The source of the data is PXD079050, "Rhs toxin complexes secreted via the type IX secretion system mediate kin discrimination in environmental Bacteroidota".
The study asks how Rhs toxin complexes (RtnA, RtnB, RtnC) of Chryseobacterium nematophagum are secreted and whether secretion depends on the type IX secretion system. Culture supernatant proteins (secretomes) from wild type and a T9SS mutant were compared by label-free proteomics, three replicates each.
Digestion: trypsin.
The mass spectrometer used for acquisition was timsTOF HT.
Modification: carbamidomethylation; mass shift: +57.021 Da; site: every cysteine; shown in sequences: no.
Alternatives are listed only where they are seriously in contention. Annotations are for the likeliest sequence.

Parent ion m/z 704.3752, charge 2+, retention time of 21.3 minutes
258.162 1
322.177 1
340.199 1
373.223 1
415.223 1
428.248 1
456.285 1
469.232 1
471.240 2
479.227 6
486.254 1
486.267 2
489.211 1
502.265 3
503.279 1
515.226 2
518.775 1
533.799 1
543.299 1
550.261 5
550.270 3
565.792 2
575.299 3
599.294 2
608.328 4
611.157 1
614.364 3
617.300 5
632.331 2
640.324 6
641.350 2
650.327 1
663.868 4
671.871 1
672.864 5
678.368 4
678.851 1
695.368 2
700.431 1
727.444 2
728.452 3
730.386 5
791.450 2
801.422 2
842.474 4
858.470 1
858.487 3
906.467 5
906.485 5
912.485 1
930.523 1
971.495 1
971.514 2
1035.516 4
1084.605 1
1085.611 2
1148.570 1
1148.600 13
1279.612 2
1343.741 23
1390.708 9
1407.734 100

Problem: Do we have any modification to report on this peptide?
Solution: Yes, the peptide is modified: oxidation on M10.

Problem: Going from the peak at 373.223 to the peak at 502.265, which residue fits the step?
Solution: Delta = 129.042; match: glutamate (E) (residue mass 129.043).

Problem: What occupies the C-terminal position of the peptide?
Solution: Lysine (K)

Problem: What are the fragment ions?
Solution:
ion	m/z
b3	373.223
int(DLKA)	428.248
y4	479.227
int(EDLK)	486.254
y5-CH4SO	486.267
b4	502.265
y5	550.270
y10-H2O++	565.792
b5-H2O	599.294
y11-CH4SO++	608.328
y6-CH4SO	614.364
b5	617.300
y11++	640.324
y6	678.368
p-H2O++	695.368
y7-CH4SO	727.444
b6	730.386
y7	791.450
y8-CH4SO	842.474
b7	858.470
y8	906.467
b8-NH3	912.485
y9-CH4SO	971.514
y9	1035.516
y10-CH4SO	1084.605
y10	1148.600
p	1407.734

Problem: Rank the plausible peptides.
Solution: KMLEDLKAGM(+15.99)QK
Match confidence: 0.99

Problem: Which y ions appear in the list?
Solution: y4, y5, y6, y7, y8, y9, y10 and y11.

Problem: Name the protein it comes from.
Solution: peptidylprolyl isomerase (D1631_10020, A0A3M7TKY7), residues 223 to 234 (other genes whose proteins hold it: 1).

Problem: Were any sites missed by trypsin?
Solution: 2 in total, after K1 and K7.